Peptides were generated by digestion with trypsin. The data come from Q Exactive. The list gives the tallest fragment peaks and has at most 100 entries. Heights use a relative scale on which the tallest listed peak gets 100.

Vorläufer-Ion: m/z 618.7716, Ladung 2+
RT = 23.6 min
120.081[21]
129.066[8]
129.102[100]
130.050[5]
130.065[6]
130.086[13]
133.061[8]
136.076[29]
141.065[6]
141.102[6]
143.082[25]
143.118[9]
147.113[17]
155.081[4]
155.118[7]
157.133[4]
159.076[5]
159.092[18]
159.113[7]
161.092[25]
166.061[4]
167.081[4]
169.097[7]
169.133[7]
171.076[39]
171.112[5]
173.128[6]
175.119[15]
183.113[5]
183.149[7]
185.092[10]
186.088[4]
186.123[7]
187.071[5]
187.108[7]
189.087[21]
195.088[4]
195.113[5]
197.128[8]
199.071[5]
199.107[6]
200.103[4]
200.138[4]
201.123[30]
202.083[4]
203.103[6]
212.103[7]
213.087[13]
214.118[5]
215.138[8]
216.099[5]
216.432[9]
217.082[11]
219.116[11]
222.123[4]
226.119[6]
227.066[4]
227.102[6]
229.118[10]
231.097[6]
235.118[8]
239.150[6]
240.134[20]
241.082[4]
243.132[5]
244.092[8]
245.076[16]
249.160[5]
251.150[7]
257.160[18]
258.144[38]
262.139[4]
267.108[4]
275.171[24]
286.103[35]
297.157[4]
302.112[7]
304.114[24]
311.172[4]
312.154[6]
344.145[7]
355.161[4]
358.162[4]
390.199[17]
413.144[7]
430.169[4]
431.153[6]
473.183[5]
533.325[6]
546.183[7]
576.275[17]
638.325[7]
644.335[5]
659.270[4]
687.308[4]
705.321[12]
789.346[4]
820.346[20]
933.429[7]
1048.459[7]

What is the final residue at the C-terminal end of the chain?
Lysine, written K.

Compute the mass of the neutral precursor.
1235.529 Da. Working: subtract the proton mass 1.00728 from the m/z, then multiply by 2.

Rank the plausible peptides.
{"STDIDEWDQK": 0.99}

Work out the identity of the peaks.
129.102 [y1-H2O], 171.076 [b2-H2O], 258.144 [y2-NH3], 286.103 [b3-H2O], 161.092 [a2], 275.171 [y2], 304.114 [b3], 189.087 [b2], 820.346 [y6], 257.160 [y2-H2O], 159.092 [immonium W], 390.199 [y3], 576.275 [y4], 147.113 [y1], 130.086 [y1-NH3], 705.321 [y5], 546.183 [internal DEWD], 1048.459 [y8], 933.429 [y7], 413.144 [internal DEW-H2O], 344.145 [internal DID], 431.153 [internal DEW], 687.308 [y5-H2O], 430.169 [internal WDQ], 358.162 [internal IDE]